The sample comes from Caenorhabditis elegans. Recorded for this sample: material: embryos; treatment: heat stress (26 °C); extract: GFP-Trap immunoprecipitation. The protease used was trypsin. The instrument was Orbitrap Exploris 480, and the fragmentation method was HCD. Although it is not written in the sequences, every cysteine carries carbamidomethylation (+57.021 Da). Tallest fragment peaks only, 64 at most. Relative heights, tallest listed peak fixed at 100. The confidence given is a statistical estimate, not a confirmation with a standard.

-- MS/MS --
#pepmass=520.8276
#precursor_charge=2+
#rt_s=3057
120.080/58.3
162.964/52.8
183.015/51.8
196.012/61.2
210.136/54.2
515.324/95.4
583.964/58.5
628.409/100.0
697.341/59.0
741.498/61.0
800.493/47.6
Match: ADILIVAIGR - 0.90
Chemical formula: C47H85N13O13
Calculated mass: 1039.6390 Da
Error: +1.6 ppm
Backbone bonds with an ion: 3 of 9
From protein: C-1-tetrahydrofolate synthase, cytoplasmic (dao-3, Q21285)
Position in protein: 211-220
Protein's organism: Caenorhabditis elegans
Measured neutral mass: 1039.641 Da
Residues the ladder does not order: A1-I3, V6-R10
Assignments:
628.409	y6
515.324	y5
741.498	y7